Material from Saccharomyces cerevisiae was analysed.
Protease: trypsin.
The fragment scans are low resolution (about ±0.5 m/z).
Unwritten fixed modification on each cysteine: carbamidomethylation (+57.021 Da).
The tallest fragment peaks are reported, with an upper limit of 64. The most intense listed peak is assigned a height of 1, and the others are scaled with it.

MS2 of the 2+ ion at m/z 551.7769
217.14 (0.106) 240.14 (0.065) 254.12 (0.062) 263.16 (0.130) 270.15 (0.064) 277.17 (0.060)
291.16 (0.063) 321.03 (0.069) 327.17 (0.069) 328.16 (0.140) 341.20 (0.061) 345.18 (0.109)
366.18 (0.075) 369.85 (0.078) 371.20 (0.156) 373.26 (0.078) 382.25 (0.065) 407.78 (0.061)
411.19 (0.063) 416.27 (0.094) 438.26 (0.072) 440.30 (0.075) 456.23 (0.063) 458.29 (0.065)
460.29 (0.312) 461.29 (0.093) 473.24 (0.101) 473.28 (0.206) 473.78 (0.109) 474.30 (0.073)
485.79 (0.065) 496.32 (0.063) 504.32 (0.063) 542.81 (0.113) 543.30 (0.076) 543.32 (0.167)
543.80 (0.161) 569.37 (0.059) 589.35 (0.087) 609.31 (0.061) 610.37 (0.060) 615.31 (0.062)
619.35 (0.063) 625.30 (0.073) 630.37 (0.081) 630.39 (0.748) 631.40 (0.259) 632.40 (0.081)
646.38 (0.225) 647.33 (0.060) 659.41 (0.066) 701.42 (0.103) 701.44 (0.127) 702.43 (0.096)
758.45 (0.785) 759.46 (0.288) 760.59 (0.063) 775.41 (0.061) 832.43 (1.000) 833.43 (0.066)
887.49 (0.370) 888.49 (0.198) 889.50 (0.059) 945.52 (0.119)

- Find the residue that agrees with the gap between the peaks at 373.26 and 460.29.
  The gap equals 87.03 and corresponds to serine (S), which has a residue mass of 87.03.

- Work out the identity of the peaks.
  - y3, 373.26
- y4, 460.29
- y6, 630.39
- y7, 701.44
- y8, 758.45
- y9, 887.49
- b3, 345.18
- b5, 473.28
- y2-H2O, 254.12
- b3-H2O, 327.17
- b3-NH3, 328.16
- b5-NH3, 456.23
- b7-H2O, 625.30
- a7, 615.31
- precursor-H2O(2+), 542.81
- y4 iso1, 461.29
- y6 iso1, 631.40
- y8 iso1, 759.46
- y9 iso1, 888.49

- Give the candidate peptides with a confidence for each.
  1. NTEGAGISTPR (confidence 99%)